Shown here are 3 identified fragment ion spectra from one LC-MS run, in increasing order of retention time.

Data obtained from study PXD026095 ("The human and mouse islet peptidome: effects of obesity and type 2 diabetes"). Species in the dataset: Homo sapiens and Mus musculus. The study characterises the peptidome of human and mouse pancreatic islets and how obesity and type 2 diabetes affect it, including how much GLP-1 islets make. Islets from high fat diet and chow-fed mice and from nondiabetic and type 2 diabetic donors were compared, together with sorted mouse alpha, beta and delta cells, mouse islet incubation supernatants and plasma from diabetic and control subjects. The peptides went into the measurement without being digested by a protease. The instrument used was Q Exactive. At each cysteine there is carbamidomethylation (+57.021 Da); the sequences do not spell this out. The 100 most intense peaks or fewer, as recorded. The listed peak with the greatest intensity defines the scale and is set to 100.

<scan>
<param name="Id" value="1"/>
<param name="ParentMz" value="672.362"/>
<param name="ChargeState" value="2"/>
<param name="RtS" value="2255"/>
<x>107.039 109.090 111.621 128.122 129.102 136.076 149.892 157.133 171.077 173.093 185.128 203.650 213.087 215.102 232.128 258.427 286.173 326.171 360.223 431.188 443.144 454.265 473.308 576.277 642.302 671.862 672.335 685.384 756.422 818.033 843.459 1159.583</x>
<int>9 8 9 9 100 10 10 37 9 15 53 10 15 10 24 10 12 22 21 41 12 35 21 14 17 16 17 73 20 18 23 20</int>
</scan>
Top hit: LATNTSAPDLKNV (99%)
Chemical formula: C57H98N16O21 | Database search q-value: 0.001 | Species: Homo sapiens
Annotation:
m/z 232.13: y2
m/z 360.22: y3
m/z 473.31: y4
m/z 685.38: y6
m/z 756.42: y7
m/z 843.46: y8
m/z 1159.58: y11
m/z 185.13: b2
m/z 286.17: b3
m/z 215.10: y2-17
m/z 642.30: b7-17
m/z 157.13: a2
m/z 173.09: internal AT
m/z 213.09: internal PD
m/z 326.17: internal PDL
m/z 454.27: internal PDLK

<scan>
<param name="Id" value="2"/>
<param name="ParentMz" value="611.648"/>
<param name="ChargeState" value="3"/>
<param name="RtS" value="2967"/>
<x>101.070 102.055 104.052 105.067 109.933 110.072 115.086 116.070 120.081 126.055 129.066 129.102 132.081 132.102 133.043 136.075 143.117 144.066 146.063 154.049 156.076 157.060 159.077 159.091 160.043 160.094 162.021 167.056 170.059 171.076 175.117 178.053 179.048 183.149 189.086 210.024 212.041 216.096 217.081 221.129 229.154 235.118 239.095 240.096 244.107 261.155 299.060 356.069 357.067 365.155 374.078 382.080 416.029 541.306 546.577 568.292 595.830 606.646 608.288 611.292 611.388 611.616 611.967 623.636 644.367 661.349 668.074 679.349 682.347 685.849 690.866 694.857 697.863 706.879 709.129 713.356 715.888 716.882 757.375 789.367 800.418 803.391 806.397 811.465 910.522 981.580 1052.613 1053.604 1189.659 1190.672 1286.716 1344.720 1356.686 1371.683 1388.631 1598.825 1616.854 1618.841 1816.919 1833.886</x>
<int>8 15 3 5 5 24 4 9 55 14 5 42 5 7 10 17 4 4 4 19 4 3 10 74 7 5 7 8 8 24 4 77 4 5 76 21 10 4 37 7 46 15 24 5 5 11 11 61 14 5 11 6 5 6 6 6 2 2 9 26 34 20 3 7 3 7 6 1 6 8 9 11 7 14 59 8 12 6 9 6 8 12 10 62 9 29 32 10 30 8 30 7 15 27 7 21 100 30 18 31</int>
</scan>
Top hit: SEWGSPHAAVPRELSPL (99%)
Chemical formula: C82H125N23O25 | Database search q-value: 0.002 | Species: Homo sapiens
Annotation:
m/z 132.10: y1
m/z 229.15: y2
m/z 811.47: y7
m/z 910.52: y8
m/z 981.58: y9
m/z 1052.61: y10
m/z 1189.66: y11
m/z 1286.72: y12
m/z 715.89: y14(2+)
m/z 1616.85: y15
m/z 217.08: b2
m/z 706.88: y14-18(2+)
m/z 1598.83: y15-18
m/z 800.42: y15-17(2+)
m/z 189.09: a2
m/z 102.06: Imm-E
m/z 110.07: Imm-H
m/z 159.09: Imm-W
m/z 160.09: Imm-W isotope
m/z 1190.67: y11 isotope

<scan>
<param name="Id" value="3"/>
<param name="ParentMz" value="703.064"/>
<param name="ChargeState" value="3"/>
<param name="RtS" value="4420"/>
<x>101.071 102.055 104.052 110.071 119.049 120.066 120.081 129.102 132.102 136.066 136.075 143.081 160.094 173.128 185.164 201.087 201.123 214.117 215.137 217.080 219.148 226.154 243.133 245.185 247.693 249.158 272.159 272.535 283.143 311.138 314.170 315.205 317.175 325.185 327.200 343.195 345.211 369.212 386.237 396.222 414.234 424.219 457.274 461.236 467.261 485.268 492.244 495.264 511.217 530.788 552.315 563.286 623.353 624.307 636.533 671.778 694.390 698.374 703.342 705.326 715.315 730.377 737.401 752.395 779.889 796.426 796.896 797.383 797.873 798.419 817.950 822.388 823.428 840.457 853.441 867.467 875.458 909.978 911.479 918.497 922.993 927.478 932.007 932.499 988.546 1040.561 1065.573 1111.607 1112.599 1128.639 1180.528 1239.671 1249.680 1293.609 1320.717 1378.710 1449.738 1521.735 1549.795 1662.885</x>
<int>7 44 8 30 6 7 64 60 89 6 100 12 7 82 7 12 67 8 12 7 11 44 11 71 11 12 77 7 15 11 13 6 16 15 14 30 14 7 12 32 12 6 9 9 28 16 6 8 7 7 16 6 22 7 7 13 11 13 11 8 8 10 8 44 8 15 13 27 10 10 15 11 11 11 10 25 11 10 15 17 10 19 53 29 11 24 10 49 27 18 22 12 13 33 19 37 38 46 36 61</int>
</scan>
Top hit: SLAAAAGKQELAKYFLAELL (99%)
Chemical formula: C98H159N23O28 | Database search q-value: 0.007 | Species: Homo sapiens
Annotation:
m/z 132.10: y1
m/z 245.19: y2
m/z 918.50: y17(2+)
m/z 201.12: b2
m/z 272.16: b3
m/z 343.20: b4
m/z 414.23: b5
m/z 485.27: b6
m/z 927.48: b10
m/z 1040.56: b11
m/z 1111.61: b12
m/z 1662.89: b16
m/z 867.47: b17(2+)
m/z 932.01: b18(2+)
m/z 988.55: b19(2+)
m/z 325.19: b4-18
m/z 396.22: b5-18
m/z 467.26: b6-18
m/z 922.99: b18-18(2+)
m/z 173.13: a2
m/z 386.24: a5
m/z 457.27: a6
m/z 143.08: internal AA
m/z 201.09: internal AE
m/z 214.12: internal AAA
m/z 215.14: internal EL-28
m/z 243.13: internal EL
m/z 283.14: internal YF-28
m/z 311.14: internal YF
m/z 314.17: internal ELA
m/z 327.20: internal LAAA
m/z 424.22: internal YFL
m/z 461.24: internal FLAE
m/z 552.32: internal KYFL
m/z 101.07: Imm-Q
m/z 102.06: Imm-E
m/z 120.08: Imm-F
m/z 136.08: Imm-Y